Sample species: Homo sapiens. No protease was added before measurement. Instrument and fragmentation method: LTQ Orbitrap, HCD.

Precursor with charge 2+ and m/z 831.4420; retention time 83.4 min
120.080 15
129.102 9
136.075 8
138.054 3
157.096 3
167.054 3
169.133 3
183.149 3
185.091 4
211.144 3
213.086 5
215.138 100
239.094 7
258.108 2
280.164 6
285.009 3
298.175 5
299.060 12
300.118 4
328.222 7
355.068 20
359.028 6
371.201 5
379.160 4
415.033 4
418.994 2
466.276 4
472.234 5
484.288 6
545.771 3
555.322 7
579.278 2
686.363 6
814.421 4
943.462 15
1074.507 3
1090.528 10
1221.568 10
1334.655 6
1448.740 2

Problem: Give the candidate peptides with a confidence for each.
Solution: AGNKLAMQEFMILPV (confidence 0.99)

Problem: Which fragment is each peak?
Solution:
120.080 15 imm(F)
129.102 9 unknown
136.075 8 unknown
138.054 3 unknown
157.096 3 unknown
167.054 3 unknown
169.133 3 unknown
183.149 3 internal-LP-CO
185.091 4 unknown
211.144 3 internal-LP
213.086 5 unknown
215.138 100 y(2)
239.094 7 unknown
258.108 2 internal-QE
280.164 6 unknown
285.009 3 unknown
298.175 5 unknown
299.060 12 unknown
300.118 4 unknown
328.222 7 y(3)
355.068 20 unknown
359.028 6 unknown
371.201 5 b(4)
379.160 4 unknown
415.033 4 unknown
418.994 2 unknown
466.276 4 b(5)-H2O
472.234 5 b(9)++
484.288 6 b(5)
545.771 3 b(10)++
555.322 7 b(6)
579.278 2 unknown
686.363 6 b(7)
814.421 4 b(8)
943.462 15 b(9)
1074.507 3 unknown
1090.528 10 b(10)
1221.568 10 b(11)
1334.655 6 b(12)
1448.740 2 unknown

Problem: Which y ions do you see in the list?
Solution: y2 and y3.

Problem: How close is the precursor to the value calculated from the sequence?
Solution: Theory gives m/z 831.4413; the error is then +0.8 ppm.

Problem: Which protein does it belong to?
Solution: Gamma-enolase (ENO2, P09104), residues 159 to 173 (other genes whose proteins hold it: 2).

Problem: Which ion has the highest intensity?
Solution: The signal at m/z 215.138 corresponds to y(2), namely the last 2 residues (PV), charge 1+.